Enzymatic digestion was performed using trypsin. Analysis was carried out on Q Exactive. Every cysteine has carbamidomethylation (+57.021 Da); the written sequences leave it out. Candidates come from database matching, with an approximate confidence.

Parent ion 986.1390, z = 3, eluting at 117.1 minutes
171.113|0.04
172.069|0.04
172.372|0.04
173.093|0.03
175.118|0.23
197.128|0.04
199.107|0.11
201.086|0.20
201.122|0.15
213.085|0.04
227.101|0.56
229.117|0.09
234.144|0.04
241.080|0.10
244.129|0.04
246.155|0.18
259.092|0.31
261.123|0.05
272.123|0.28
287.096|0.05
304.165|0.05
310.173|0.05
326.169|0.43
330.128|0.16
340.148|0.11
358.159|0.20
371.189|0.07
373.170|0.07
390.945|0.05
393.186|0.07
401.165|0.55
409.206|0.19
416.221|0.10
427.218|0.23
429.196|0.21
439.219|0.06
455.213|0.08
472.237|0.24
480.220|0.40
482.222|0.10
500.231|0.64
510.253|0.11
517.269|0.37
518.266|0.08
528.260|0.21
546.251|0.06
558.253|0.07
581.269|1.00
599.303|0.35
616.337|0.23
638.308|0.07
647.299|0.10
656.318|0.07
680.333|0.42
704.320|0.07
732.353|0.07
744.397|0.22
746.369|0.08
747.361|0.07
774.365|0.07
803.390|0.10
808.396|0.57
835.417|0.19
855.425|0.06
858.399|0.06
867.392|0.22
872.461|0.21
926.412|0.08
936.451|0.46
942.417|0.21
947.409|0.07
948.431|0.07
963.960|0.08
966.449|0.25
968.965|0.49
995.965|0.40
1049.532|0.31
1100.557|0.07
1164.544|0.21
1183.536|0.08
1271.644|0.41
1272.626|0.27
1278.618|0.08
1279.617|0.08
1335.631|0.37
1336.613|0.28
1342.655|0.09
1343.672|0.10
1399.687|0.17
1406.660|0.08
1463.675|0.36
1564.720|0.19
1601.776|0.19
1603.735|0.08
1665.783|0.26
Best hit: AAEEVVFGYPEVTTGAGNDLQQVTSM(ox)AR
Match probability: 0.99
Modifications: oxidation on M26
Calculated monoisotopic mass: 2955.3920 Da
Matched intensity: 76%
Bonds covered: 23 of 27
Measured neutral mass: 2955.395 Da
Interpreted peaks:
ion	m/z
y5	581.269
b5	500.231
y7	808.396
PE internal	227.101
b4	401.165
y8	936.451
PEV internal	326.169
y6	680.333
y19^2	995.965
y4	480.220
y5-CH4SO	517.269
y12	1335.631
y14	1463.675
b6	599.303
EE internal	259.092
y9	1049.532
b3	272.123
y16	1665.783
b9	966.449
a5	472.237
y1	175.118
PEVT internal	427.218
y6-CH4SO	616.337
y7-CH4SO	744.397
AEEV internal	429.196
PEVTT internal	528.260
y10	1164.544
EEV internal	358.159
AE internal	201.086
y16-CH4SO	1601.776
y15	1564.720
y2	246.155
y14-CH4SO	1399.687
AEE internal	330.128
VT internal	201.122
PE-CO internal	199.107
EEV-H2O internal	340.148
b8	803.390
b5-H2O	482.222
EE-H2O internal	241.080
y4-CH4SO	416.221
y13-CH4SO	1342.655
EV internal	229.117
b16-H2O	1603.735
b7	746.369
y11+i	1279.617
y13	1406.660
y11	1278.618
y3	393.186
y15-NH3^2	774.365
y10-CH4SO	1100.557
b9-H2O	948.431
a4	373.170
y14^2	732.353
YP internal	261.123
VFG internal	304.165
GND internal	287.096
a3	244.129
GN internal	172.069
AE-CO internal	173.093